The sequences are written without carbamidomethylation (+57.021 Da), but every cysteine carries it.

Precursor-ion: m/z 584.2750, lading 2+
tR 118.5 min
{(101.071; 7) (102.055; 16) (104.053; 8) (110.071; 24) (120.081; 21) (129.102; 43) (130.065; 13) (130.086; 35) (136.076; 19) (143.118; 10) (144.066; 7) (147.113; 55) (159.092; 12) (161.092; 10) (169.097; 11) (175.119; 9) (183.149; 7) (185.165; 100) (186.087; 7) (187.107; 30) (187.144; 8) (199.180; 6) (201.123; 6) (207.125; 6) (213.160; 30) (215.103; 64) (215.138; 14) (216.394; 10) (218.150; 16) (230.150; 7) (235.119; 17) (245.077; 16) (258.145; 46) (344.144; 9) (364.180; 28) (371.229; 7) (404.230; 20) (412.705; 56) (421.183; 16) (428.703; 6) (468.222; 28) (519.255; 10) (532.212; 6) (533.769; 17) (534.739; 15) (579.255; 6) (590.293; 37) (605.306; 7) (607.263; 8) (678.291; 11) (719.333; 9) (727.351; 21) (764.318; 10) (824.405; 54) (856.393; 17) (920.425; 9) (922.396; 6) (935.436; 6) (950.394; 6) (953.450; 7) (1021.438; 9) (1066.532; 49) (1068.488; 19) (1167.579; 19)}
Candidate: VDEPHADWAK
Match probability: 99%
Theoretical neutral mass: 1166.5356 Da; Precursor error: -0.2 ppm; Share of listed intensity explained: 56%; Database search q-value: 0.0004; Protein: Synapsin-2 (SYN2, Q92777); Location: 119-128; Taxon: Homo sapiens; Observed mass: 1166.535 Da; Cleavage: one end was not made by the enzyme; Residues whose order the peaks leave open: none
Fragment ions:
102.055  immonium E
110.071  immonium H
129.102  y1-H2O
130.086  y1-NH3
147.113  y1
159.092  immonium W
187.107  a2
201.123  y2-NH3
207.125  int PH-CO
215.103  b2
218.150  y2
235.119  int PH
245.077  int DE
344.144  b3
364.180  y6^2
404.230  y3
412.705  y7^2
421.183  int PHAD
468.222  y8-H2O^2
519.255  y4
534.739  y9^2
590.293  y5
607.263  int PHADW
727.351  y6
764.318  b7
824.405  y7
935.436  y8-H2O
950.394  b8
953.450  y8
1021.438  b9

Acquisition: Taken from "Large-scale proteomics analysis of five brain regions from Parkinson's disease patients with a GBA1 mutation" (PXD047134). Source organism: Homo sapiens. The sample: material: brain tissue; clinical group: idiopathic Parkinson's disease. Digestion enzyme: trypsin. Instrument and fragmentation method: Q Exactive HF, HCD.